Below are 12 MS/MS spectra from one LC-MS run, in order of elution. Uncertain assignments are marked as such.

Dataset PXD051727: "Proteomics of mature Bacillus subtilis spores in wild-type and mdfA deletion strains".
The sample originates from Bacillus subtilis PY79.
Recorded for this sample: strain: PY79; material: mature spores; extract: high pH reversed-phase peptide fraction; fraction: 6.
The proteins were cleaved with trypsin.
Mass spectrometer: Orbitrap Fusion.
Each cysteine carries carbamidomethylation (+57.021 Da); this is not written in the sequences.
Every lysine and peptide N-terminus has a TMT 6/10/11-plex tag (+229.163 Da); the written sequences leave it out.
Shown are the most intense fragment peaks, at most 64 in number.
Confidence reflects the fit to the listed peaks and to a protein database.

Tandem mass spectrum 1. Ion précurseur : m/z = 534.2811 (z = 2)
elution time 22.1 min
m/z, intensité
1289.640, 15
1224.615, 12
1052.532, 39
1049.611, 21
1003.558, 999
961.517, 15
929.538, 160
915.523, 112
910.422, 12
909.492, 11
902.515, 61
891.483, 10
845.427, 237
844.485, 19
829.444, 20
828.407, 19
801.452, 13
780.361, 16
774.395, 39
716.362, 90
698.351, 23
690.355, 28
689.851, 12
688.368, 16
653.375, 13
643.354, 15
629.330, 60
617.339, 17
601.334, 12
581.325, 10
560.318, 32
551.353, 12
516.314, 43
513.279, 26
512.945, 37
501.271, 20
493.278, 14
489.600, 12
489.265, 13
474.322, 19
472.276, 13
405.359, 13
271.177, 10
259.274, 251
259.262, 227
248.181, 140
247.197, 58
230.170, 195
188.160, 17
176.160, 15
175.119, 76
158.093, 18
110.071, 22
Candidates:
1. M(+15.99)MGQSIR (tentative)
2. MM(+15.99)GQSIR (tentative)
Assignments (best match):
| m/z | ion |
|---|---|
| 158.093 | y1-NH3 |
| 175.119 | y1 |
| 230.170 | cleaved tag |
| 271.177 | y2-NH3 |
| 501.271 | b3-CH4SO |
| 560.318 | y5 |
| 629.330 | b4-CH4SO |
| 716.362 | b5-CH4SO |
| 780.361 | b5 |
| 829.444 | b6-CH4SO |

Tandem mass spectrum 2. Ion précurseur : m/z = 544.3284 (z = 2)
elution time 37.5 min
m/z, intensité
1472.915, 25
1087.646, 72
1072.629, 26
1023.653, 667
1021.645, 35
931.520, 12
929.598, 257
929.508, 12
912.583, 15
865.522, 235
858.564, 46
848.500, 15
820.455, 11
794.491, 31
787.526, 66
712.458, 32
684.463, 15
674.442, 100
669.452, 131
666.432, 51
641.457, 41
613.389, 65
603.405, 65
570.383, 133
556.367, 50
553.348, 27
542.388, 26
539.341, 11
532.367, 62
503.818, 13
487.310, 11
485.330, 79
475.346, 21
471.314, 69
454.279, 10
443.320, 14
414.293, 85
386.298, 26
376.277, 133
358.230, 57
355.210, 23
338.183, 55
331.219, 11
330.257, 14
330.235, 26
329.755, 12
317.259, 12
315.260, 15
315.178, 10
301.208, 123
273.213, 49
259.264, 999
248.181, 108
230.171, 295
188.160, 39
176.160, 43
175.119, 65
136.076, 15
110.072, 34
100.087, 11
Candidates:
1. QLVVPM(+15.99)R (good)
Explained intensity: 22%
Assignments:
| m/z | ion |
|---|---|
| 175.119 | y1 |
| 230.171 | cleaved tag |
| 330.235 | a1 |
| 355.210 | y3-CH4SO |
| 358.230 | b1 |
| 443.320 | a2 |
| 454.279 | y4-CH4SO |
| 471.314 | b2 |
| 542.388 | a3 |
| 553.348 | y5-CH4SO |
| 570.383 | b3 |
| 641.457 | a4 |
| 666.432 | y6-CH4SO |
| 669.452 | b4 |
| 1087.646 | precursor |
Looks chimeric with: AIAAGVK [z=2] - y1 376.277, b2 414.293, y2 475.346, b3 485.330, y3 532.367, b4 556.367, y4 603.405, b5 613.389, y5 674.442, b6 712.458, y6 787.526

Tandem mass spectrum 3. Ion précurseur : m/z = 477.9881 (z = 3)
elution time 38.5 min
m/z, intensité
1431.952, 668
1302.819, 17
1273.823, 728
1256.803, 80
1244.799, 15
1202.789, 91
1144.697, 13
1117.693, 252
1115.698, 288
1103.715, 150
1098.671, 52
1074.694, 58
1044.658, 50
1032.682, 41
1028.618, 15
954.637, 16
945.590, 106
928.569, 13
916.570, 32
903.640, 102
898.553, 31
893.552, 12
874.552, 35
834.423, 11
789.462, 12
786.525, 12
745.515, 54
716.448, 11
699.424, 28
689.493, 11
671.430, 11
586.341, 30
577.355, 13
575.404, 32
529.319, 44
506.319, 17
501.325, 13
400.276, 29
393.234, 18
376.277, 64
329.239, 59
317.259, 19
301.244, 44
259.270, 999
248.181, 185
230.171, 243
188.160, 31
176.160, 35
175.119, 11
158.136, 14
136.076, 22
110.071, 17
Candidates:
1. VAEGLKK (good)
Explained intensity: 31%
Assignments:
| m/z | ion |
|---|---|
| 230.171 | cleaved tag |
| 301.244 | a1 |
| 329.239 | b1 |
| 376.277 | y1 |
| 400.276 | b2 |
| 501.325 | a3 |
| 529.319 | b3 |
| 586.341 | b4 |
| 671.430 | a5 |
| 699.424 | b5 |
| 903.640 | y4 |
| 1032.682 | y5 |
| 1103.715 | y6 |
| 1431.952 | precursor |

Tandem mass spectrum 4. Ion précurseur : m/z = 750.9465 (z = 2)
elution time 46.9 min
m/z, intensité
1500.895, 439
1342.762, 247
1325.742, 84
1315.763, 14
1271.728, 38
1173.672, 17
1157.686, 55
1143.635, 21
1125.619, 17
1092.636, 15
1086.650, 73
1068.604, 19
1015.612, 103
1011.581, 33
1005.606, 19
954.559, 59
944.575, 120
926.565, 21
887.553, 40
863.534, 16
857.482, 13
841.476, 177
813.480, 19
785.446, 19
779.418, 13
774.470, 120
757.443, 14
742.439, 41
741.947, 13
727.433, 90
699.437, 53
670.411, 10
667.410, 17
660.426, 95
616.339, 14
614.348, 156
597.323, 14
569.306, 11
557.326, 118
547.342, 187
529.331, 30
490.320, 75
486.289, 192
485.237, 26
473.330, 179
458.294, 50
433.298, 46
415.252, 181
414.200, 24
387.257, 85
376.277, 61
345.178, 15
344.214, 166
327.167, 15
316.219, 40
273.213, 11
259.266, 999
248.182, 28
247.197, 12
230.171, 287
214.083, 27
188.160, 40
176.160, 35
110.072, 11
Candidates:
1. NAAAGLNLGGGK (firm)
Explained intensity: 62%
Assignments:
| m/z | ion |
|---|---|
| 230.171 | cleaved tag |
| 316.219 | a1 |
| 344.214 | b1 |
| 376.277 | y1 |
| 387.257 | a2 |
| 415.252 | b2 |
| 433.298 | y2 |
| 458.294 | a3 |
| 486.289 | b3 |
| 490.320 | y3 |
| 529.331 | y4-H2O |
| 547.342 | y4 |
| 557.326 | b4 |
| 597.323 | b5-NH3 |
| 614.348 | b5 |
| 660.426 | y5 |
| 699.437 | a6 |
| 727.433 | b6 |
| 741.947 | precursor-H2O^2+ |
| 742.439 | precursor-NH3^2+ |
| 757.443 | y6-NH3 |
| 774.470 | y6 |
| 813.480 | a7 |
| 841.476 | b7 |
| 887.553 | y7 |
| 926.565 | a8 |
| 944.575 | y8 |
| 954.559 | b8 |
| 1011.581 | b9 |
| 1015.612 | y9 |
| 1068.604 | b10 |
| 1086.650 | y10 |
| 1125.619 | b11 |
| 1157.686 | y11 |
| 1500.895 | precursor |

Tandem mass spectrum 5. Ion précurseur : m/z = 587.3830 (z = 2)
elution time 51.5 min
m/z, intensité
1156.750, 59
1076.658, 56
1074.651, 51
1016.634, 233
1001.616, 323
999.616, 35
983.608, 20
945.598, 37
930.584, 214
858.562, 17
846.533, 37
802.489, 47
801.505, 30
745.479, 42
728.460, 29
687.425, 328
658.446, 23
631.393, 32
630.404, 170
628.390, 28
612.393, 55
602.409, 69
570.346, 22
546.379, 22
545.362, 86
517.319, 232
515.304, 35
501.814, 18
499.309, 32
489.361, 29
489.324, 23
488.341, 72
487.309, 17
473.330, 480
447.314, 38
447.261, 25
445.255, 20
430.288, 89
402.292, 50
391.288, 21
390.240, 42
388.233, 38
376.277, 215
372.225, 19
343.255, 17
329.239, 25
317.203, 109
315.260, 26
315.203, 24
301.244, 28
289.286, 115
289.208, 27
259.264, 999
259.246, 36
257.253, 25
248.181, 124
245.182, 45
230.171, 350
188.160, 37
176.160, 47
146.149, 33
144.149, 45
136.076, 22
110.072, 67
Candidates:
1. VGELVAK (good)
Explained intensity: 15%
Assignments:
| m/z | ion |
|---|---|
| 230.171 | cleaved tag |
| 301.244 | a1 |
| 329.239 | b1 |
| 376.277 | y1 |
| 430.288 | y2-NH3 |
| 447.314 | y2 |
| 487.309 | a3 |
| 515.304 | b3 |
| 546.379 | y3 |
| 628.390 | b4 |

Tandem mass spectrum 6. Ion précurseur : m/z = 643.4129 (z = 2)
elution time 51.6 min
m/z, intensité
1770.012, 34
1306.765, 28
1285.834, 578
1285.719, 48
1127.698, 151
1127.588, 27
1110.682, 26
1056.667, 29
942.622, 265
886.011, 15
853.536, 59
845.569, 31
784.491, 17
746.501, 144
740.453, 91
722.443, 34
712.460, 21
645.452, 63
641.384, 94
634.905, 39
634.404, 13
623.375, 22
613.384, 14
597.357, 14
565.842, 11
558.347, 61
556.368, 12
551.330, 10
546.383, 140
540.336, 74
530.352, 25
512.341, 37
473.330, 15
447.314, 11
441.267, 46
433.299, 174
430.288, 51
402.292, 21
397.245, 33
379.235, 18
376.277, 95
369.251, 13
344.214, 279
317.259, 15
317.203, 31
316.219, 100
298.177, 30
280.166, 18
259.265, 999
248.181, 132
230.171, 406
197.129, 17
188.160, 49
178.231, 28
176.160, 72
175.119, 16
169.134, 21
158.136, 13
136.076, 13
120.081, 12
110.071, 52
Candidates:
1. NPVTVIGK (firm)
Explained intensity: 57%
Assignments:
| m/z | ion |
|---|---|
| 230.171 | cleaved tag |
| 280.166 | int. PVT-H2O |
| 298.177 | int. PVT |
| 316.219 | a1 |
| 344.214 | b1 |
| 376.277 | y1 |
| 397.245 | int. PVTV |
| 433.299 | y2 |
| 441.267 | b2 |
| 512.341 | a3 |
| 540.336 | b3 |
| 546.383 | y3 |
| 623.375 | b4-H2O |
| 634.905 | precursor-NH3^2+ |
| 641.384 | b4 |
| 645.452 | y4 |
| 712.460 | a5 |
| 722.443 | b5-H2O |
| 740.453 | b5 |
| 746.501 | y5 |
| 845.569 | y6 |
| 853.536 | b6 |
| 942.622 | y7 |
| 1285.834 | precursor |

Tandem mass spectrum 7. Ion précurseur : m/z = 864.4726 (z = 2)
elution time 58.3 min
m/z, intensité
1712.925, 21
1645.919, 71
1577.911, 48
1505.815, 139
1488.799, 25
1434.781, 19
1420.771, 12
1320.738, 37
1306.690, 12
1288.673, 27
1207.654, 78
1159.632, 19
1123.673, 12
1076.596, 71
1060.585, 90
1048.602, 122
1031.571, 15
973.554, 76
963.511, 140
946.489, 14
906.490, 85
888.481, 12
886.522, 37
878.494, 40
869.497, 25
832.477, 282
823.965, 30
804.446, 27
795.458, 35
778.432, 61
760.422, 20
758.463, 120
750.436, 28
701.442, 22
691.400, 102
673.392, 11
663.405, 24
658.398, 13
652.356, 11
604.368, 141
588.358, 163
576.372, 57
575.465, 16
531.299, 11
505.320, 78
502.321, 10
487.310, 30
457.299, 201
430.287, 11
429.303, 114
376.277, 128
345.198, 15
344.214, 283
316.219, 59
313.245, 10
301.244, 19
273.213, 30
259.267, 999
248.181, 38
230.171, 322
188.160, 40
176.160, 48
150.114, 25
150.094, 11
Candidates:
1. NLFSSQGIM(+15.99)EK (firm)
Explained intensity: 64%
Assignments:
| m/z | ion |
|---|---|
| 230.171 | cleaved tag |
| 316.219 | a1 |
| 344.214 | b1 |
| 376.277 | y1 |
| 429.303 | a2 |
| 457.299 | b2 |
| 487.310 | y2-H2O |
| 505.320 | y2 |
| 576.372 | a3 |
| 588.358 | y3-CH4SO |
| 604.368 | b3 |
| 652.356 | y3 |
| 663.405 | a4 |
| 673.392 | b4-H2O |
| 691.400 | b4 |
| 701.442 | y4-CH4SO |
| 750.436 | a5 |
| 758.463 | y5-CH4SO |
| 760.422 | b5-H2O |
| 778.432 | b5 |
| 804.446 | y5-H2O |
| 832.477 | precursor-CH4SO^2+ |
| 878.494 | a6 |
| 886.522 | y6-CH4SO |
| 888.481 | b6-H2O |
| 906.490 | b6 |
| 946.489 | b7-NH3 |
| 963.511 | b7 |
| 973.554 | y7-CH4SO |
| 1048.602 | a8 |
| 1060.585 | y8-CH4SO |
| 1076.596 | b8 |
| 1159.632 | b9-CH4SO |
| 1207.654 | y9-CH4SO |
| 1288.673 | b10-CH4SO |
| 1320.738 | y10-CH4SO |

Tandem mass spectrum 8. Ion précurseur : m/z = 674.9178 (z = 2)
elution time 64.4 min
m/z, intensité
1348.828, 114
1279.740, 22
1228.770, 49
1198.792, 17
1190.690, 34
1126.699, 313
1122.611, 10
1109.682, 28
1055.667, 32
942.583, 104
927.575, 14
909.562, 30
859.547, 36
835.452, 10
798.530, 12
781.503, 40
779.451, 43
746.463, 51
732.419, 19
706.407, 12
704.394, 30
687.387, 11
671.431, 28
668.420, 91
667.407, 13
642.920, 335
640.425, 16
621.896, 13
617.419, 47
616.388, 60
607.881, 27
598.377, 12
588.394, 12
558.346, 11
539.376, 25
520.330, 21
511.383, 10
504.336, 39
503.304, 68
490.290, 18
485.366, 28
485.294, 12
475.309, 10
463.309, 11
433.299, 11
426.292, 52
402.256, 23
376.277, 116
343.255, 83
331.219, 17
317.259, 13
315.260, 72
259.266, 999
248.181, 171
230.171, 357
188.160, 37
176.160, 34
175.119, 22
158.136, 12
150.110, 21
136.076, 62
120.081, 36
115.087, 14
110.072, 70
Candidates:
1. LM(+15.99)IELQK (good)
Explained intensity: 39%
Assignments:
| m/z | ion |
|---|---|
| 230.171 | cleaved tag |
| 315.260 | a1 |
| 343.255 | b1 |
| 376.277 | y1 |
| 426.292 | b2-CH4SO |
| 490.290 | b2 |
| 504.336 | y2 |
| 539.376 | b3-CH4SO |
| 617.419 | y3 |
| 642.920 | precursor-CH4SO^2+ |
| 668.420 | b4-CH4SO |
| 732.419 | b4 |
| 746.463 | y4 |
| 781.503 | b5-CH4SO |
| 859.547 | y5 |
| 909.562 | b6-CH4SO |
| 942.583 | y6-CH4SO |
| 1348.828 | precursor |

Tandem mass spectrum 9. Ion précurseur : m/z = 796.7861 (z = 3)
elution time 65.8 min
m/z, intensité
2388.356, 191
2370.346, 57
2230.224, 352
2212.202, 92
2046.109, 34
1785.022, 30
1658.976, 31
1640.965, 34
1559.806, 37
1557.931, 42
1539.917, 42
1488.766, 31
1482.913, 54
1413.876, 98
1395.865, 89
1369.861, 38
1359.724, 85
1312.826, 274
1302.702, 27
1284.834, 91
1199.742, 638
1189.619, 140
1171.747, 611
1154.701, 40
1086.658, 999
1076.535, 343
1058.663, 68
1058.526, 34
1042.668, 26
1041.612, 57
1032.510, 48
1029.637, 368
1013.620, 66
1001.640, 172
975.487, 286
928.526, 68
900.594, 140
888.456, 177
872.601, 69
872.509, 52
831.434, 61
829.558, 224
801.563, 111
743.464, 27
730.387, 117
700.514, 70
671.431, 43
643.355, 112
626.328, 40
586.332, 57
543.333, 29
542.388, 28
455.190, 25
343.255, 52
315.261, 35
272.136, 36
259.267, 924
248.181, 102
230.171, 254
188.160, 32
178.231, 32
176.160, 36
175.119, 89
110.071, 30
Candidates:
1. LKEAEGLLTSGTSGPSINR (firm)
Explained intensity: 74%
Assignments:
| m/z | ion |
|---|---|
| 175.119 | y1 |
| 230.171 | cleaved tag |
| 272.136 | y2-NH3 |
| 315.261 | a1 |
| 343.255 | b1 |
| 586.332 | y5 |
| 626.328 | y6-NH3 |
| 643.355 | y6 |
| 700.514 | b2 |
| 730.387 | y7 |
| 801.563 | a3 |
| 829.558 | b3 |
| 831.434 | y8 |
| 872.601 | a4 |
| 888.456 | y9 |
| 900.594 | b4 |
| 975.487 | y10 |
| 1001.640 | a5 |
| 1029.637 | b5 |
| 1058.526 | y11-H2O |
| 1058.663 | a6 |
| 1076.535 | y11 |
| 1086.658 | b6 |
| 1171.747 | a7 |
| 1189.619 | y12 |
| 1199.742 | b7 |
| 1284.834 | a8 |
| 1302.702 | y13 |
| 1312.826 | b8 |
| 1359.724 | y14 |
| 1395.865 | b9-H2O |
| 1413.876 | b9 |
| 1488.766 | y15 |
| 1539.917 | b11-H2O |
| 1557.931 | b11 |
| 1559.806 | y16 |
| 1640.965 | b12-H2O |
| 1658.976 | b12 |
| 1785.022 | b14-H2O |
| 2046.109 | y18 |
| 2388.356 | precursor |

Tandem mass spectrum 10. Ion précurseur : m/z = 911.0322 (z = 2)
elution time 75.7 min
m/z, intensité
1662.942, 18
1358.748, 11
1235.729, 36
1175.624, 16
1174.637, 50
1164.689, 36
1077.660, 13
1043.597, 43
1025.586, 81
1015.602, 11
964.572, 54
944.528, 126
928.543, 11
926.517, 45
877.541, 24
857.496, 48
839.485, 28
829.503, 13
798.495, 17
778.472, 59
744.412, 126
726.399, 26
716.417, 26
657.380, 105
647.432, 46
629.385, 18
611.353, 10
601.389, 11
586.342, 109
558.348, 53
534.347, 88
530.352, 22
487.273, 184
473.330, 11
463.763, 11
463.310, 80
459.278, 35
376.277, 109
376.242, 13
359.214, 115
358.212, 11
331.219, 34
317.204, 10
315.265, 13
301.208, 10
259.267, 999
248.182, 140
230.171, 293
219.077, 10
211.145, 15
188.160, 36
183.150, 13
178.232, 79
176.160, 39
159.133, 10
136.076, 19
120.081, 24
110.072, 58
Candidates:
1. EQVASLSVMIASK (firm)
Explained intensity: 56%
Assignments:
| m/z | ion |
|---|---|
| 230.171 | cleaved tag |
| 331.219 | a1 |
| 359.214 | b1 |
| 376.277 | y1 |
| 459.278 | a2 |
| 463.310 | y2 |
| 487.273 | b2 |
| 534.347 | y3 |
| 558.348 | a3 |
| 586.342 | b3 |
| 629.385 | a4 |
| 647.432 | y4 |
| 657.380 | b4 |
| 716.417 | a5 |
| 726.399 | b5-H2O |
| 744.412 | b5 |
| 778.472 | y5 |
| 829.503 | a6 |
| 839.485 | b6-H2O |
| 857.496 | b6 |
| 877.541 | y6 |
| 926.517 | b7-H2O |
| 944.528 | b7 |
| 964.572 | y7 |
| 1015.602 | a8 |
| 1025.586 | b8-H2O |
| 1043.597 | b8 |
| 1077.660 | y8 |
| 1164.689 | y9 |
| 1174.637 | b9 |
| 1235.729 | y10 |

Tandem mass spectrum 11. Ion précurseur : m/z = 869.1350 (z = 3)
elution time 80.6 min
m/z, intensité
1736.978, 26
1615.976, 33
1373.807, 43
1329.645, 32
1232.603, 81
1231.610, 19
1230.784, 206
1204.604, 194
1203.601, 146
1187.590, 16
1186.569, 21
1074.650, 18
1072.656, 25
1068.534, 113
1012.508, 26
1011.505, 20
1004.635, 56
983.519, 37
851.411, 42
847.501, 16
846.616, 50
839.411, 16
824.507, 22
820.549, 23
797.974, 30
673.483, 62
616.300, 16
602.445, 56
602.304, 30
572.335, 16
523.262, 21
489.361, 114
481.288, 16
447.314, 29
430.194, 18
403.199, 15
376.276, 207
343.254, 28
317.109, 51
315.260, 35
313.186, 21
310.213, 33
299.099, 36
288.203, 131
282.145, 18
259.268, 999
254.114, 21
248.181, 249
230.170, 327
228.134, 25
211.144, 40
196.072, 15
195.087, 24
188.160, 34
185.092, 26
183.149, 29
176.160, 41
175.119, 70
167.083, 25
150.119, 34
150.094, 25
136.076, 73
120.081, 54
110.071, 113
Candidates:
1. IPDIVGHM(+15.99)EIM(+15.99)FNDATIAK (good)
Explained intensity: 19%
Assignments:
| m/z | ion |
|---|---|
| 110.071 | immonium H |
| 120.081 | immonium F |
| 230.170 | cleaved tag |
| 315.260 | a1 |
| 343.254 | b1 |
| 376.276 | y1 |
| 447.314 | y2 |
| 481.288 | b7^2+ |
| 824.507 | b6 |

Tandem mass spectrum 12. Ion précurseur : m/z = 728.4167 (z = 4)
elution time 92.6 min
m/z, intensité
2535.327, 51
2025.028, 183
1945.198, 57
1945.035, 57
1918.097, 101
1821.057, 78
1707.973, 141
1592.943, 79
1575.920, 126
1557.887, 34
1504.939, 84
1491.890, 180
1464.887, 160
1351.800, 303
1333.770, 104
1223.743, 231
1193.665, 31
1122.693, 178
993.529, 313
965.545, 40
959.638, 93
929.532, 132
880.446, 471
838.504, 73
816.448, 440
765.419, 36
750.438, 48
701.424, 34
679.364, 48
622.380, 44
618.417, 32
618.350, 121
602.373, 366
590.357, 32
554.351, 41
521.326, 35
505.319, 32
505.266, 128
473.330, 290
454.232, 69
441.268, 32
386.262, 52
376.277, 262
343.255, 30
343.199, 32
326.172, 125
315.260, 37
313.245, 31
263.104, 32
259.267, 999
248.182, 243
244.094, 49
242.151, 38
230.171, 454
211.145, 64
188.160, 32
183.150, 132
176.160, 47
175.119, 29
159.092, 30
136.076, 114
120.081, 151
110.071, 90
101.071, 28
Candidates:
1. M(+15.99)QLFDLPLDQLQTYKPEK (good)
Explained intensity: 65%
Assignments:
| m/z | ion |
|---|---|
| 101.071 | immonium Q |
| 120.081 | immonium F |
| 136.076 | immonium Y |
| 183.150 | int. LP-CO |
| 211.145 | int. LP |
| 230.171 | cleaved tag |
| 242.151 | int. QL |
| 244.094 | int. DQ |
| 263.104 | int. FD |
| 326.172 | int. DLP |
| 343.199 | int. LQT |
| 376.277 | y1 |
| 441.268 | b2-CH4SO |
| 454.232 | int. PLDQ |
| 505.266 | b2 |
| 505.319 | y2 |
| 521.326 | int. YK |
| 554.351 | b3-CH4SO |
| 590.357 | a3 |
| 602.373 | y3 |
| 618.350 | b3 |
| 622.380 | int. TYK |
| 701.424 | b4-CH4SO |
| 750.438 | int. QTYK |
| 765.419 | b4 |
| 816.448 | b5-CH4SO |
| 880.446 | b5 |
| 929.532 | b6-CH4SO |
| 959.638 | y4 |
| 993.529 | b6 |
| 1122.693 | y5 |
| 1223.743 | y6 |
| 1351.800 | y7 |
| 1464.887 | y8 |
| 1575.920 | y9-NH3 |
| 1592.943 | y9 |
| 1707.973 | y10 |
| 1821.057 | y11 |
| 1918.097 | y12 |